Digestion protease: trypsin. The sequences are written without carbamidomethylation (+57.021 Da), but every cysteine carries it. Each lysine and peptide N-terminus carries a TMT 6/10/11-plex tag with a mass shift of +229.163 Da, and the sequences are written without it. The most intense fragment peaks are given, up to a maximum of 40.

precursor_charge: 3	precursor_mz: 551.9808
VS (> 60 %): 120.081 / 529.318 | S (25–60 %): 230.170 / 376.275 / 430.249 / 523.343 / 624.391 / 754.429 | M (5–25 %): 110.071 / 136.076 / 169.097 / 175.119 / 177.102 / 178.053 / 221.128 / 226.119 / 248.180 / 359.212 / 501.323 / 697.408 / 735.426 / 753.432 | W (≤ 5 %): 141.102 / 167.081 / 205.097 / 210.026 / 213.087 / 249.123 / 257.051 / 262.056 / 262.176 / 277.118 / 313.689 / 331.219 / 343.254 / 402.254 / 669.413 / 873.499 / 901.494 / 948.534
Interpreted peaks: 120.081 [imm(F)] | 141.102 [int PA-CO] | 169.097 [int PA] | 177.102 [int GF-CO] | 205.097 [int GF] | 221.128 [int TF-CO] | 226.119 [int PAG] | 230.170 [tag ion] | 249.123 [int TF] | 262.176 [y2²⁺] | 277.118 [int FE] | 331.219 [a1] | 359.212 [b1] | 376.275 [y1] | 402.254 [a2] | 430.249 [b2] | 501.323 [a3] | 523.343 [y2] | 529.318 [b3] | 624.391 [y3] | 669.413 [a5] | 697.408 [b5] | 735.426 [y4-H2O] | 753.432 [y4] | 754.429 [b6] | 873.499 [a7] | 901.494 [b7]
Rank 1: EAVPAGFETFK [firm]
Modifications: only the fixed ones | Chemical formula: C72[13C]8H122N14[15N]2O21 | Mass error: +1.6 ppm | Backbone bonds with an ion: 9 of 10 | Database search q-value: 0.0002 | Measured neutral mass: 1652.921 Da